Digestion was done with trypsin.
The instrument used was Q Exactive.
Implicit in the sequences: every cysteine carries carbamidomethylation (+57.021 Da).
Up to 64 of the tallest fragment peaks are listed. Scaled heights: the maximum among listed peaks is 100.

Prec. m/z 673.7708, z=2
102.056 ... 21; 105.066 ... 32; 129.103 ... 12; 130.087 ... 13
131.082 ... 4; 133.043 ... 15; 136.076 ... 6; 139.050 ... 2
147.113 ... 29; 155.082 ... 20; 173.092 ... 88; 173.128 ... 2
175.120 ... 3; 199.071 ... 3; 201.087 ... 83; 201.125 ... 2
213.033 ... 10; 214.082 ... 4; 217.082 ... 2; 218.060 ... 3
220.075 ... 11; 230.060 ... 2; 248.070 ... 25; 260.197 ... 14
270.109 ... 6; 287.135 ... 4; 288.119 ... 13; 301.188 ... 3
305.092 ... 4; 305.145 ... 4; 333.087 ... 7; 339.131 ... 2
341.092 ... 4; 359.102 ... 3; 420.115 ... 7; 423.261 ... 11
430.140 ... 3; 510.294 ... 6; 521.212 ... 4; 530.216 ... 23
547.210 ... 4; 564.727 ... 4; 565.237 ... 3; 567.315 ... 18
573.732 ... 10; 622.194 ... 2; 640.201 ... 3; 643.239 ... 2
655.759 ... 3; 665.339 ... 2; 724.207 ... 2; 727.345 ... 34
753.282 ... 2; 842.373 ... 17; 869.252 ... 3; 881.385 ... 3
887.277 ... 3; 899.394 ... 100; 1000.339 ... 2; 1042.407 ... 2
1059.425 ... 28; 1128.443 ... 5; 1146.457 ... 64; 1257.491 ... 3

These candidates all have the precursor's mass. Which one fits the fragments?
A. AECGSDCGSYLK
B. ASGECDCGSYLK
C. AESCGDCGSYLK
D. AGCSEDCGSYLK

C, namely AESCGDCGSYLK. Looking at matched b and y ions, we get 10 for A, 7 for B, 14 for C and 7 for D.

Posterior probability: 99%
Peak identities:
immonium E	102.056
y1-18	129.103
y1-17	130.087
immonium C(cam)	133.043
immonium Y	136.076
y1	147.113
a2	173.092
internal ES-18	199.071
b2	201.087
internal ES	217.082
internal CG	218.060
internal SC-28	220.075
internal SC-18	230.060
internal SC	248.070
y2	260.197
b3-18	270.109
b3	288.119
internal SCG	305.092
internal CGD	333.087
internal SCGD	420.115
y3	423.261
b4-18	430.140
y4	510.294
y9-18(2+)	521.212
y9(2+)	530.216
y10-18(2+)	564.727
y10-18(2+) M+1	565.237
y5	567.315
y10(2+)	573.732
y6	727.345
y7	842.373
y8-18	881.385
y8	899.394
y9-17	1042.407
y9	1059.425
y10-18	1128.443
y10	1146.457
y11-18	1257.491